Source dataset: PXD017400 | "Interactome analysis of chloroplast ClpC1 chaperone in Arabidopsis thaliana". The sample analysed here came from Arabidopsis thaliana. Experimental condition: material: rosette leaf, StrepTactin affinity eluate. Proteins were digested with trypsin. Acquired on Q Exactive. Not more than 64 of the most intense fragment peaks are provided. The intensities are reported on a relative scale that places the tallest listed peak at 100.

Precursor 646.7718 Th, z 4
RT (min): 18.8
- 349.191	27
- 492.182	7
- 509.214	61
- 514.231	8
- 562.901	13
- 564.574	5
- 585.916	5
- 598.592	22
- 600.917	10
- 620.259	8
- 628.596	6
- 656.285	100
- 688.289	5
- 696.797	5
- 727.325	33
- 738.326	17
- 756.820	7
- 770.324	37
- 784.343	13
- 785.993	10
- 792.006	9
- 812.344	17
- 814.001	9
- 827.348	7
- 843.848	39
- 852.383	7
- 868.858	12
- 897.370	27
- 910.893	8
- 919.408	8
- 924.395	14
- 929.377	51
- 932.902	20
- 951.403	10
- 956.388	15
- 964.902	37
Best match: FGDENERSRAM[Oxidation]TEM[Oxidation]NGAFC[Carbamidomethyl]SSR
Probability: 0.90
Mass error: +1.7 ppm | Intensity explained: 63% | Cleavages seen: 7 of 21 | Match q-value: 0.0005 | Observed mass: 2583.058 Da | Stretches of unproven order: F1-R7, S8-E13, C19-R22
Fragment assignments:
  509.214 y4
  656.285 y5
  727.325 y6
  784.343 y7
  868.858 y15^2+
  770.324 b13^2+
  843.848 b14^2+
  562.901 b14^3+
  600.917 b15^3+
  929.377 b16^2+
  964.902 b17^2+
  492.182 y4-NH3
  696.797 b12-H2O^2+
  956.388 b17-NH3^2+